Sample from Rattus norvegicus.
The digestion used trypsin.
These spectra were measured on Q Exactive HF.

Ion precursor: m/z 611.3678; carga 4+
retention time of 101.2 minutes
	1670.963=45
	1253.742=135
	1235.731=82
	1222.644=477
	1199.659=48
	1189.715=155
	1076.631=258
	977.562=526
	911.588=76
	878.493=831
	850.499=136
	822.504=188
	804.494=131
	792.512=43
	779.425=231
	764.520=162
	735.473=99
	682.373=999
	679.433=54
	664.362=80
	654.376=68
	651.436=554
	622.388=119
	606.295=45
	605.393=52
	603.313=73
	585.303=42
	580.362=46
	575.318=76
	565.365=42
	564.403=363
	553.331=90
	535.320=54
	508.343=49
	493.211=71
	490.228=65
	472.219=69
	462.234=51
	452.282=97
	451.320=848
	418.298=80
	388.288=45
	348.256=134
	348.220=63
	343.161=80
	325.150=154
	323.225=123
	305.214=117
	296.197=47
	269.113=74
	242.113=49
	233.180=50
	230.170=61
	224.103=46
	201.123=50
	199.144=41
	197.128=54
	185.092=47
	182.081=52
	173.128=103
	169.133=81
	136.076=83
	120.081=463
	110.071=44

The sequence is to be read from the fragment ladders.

Precursor neutral mass is 2441.442 Da (m/z 611.3678, charge state 4+).

y ladder, read from the C-terminal end, beginning with water plus a proton (19.018):
y1 451.320: +432.302 = K(+304.21)
y2 564.403: +113.083 = L/I
y3 651.436: +87.033 = S
y4 764.520: +113.084 = L/I
y5 911.588: +147.068 = F
y? 1253.742: +342.154 = a stretch that the mass alone does not identify
Taking the last y ion from MH+ leaves 1188.71 = a stretch that the mass alone does not identify

The b series goes from the N-terminus, and its starting value is a proton (1.007):
b1 452.282: +451.275 = F with the terminal +304.21
b2 553.331: +101.049 = T
b3 682.373: +129.042 = E
b4 779.425: +97.052 = P
b5 878.493: +99.068 = V
b6 977.562: +99.069 = V
b7 1076.631: +99.069 = V
b8 1189.715: +113.084 = L/I

That gives [TMTpro]-FTEPVVVL[gap 342.154]FLSLK[TMTpro]; these steps do not settle the rest. I and L are not distinguished.

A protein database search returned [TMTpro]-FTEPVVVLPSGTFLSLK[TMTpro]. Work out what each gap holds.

342.154 Da is PSGT, whose residues add up to 342.154.
The peptide's calculated mass is 2441.443 Da.

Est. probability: 99%
Matched peaks: imm F 120.081 | int. PV-28 169.133 | int. LS-28 173.128 | int. PS 185.092 | int. PV 197.128 | int. VV 199.144 | int. LS 201.123 | int. PSG-18 224.103 | int. PSG 242.113 | int. PVV 296.197 | tag ion 305.214 | int. PSGT 343.161 | y1 451.320 | b1 452.282 | int. PSGTF 490.228 | b2-18 535.320 | b2 553.331 | y2 564.403 | int. PSGTFL 603.313 | y3 651.436 | a3 654.376 | b3-18 664.362 | b3 682.373 | y4 764.520 | b4 779.425 | a5 850.499 | b5 878.493 | y5 911.588 | b6 977.562 | b7 1076.631 | b8 1189.715 | y9-18 1235.731 | y9 1253.742